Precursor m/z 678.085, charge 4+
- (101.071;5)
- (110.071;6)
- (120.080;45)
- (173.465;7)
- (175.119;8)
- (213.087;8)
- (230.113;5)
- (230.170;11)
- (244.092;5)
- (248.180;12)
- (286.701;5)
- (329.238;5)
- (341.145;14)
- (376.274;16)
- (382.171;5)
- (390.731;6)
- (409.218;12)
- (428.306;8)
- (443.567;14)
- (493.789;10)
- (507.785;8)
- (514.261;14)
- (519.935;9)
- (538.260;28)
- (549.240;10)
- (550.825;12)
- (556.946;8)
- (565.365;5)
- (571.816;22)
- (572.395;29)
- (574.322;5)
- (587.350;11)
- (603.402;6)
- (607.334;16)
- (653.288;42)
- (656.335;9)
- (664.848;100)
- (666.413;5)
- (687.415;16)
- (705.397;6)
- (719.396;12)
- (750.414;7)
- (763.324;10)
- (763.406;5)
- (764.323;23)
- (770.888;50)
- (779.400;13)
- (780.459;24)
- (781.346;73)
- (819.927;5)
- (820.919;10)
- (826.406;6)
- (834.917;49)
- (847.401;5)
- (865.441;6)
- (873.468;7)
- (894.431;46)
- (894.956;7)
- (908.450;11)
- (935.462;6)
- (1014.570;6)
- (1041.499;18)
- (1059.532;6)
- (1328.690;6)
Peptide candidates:
1) [TMT6plex]-VVHTNPHQADPDQFLQDESFR - 0.99
Chemical formula: C116[13C]4H178N33[15N]O38
Bond coverage: 17 of 20
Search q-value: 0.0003
Protein match: Zn(2)-C6 fungal-type domain-containing protein (CTHT_0031690, G0S4N9)
Position in protein: 231-251
Protein's organism: Chaetomium thermophilum
Marked peaks:
imm. Q: 101.07
imm. H: 110.07
imm. F: 120.08
y1: 175.12
internal DP: 213.09
cleaved tag: 230.17
internal DQ: 244.09
b1: 329.24
internal PDQ: 341.15
y6-H2O++: 382.17
b5++: 390.73
y3: 409.22
b2: 428.31
b10+++: 443.57
b7++: 507.79
b12+++: 514.26
y4: 538.26
internal PHQAD: 549.24
b13+++: 556.95
b3: 565.37
b8++: 571.82
b9++: 607.33
y5: 653.29
b10-NH3++: 656.34
b10++: 664.85
b4: 666.41
y6-NH3: 764.32
b12++: 770.89
b5: 780.46
y6: 781.35
b13-NH3++: 826.41
b13++: 834.92
y7: 894.43
b14++: 908.45
b7: 1014.57
y8: 1041.50
b10: 1328.69

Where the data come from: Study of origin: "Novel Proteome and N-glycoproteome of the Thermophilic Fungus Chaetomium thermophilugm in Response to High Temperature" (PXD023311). Species: Thermochaetoides thermophila. Sample conditions: strain: CGMCC 3.17990; material: mycelium; medium: CCM medium; time: 3 days growth; temperature: 30, 50 and 55 °C mixed in one TMT set; fraction: 7. Protease for the digest: trypsin. The peptide ions were fragmented by HCD; the mass spectrometer was Q Exactive Plus.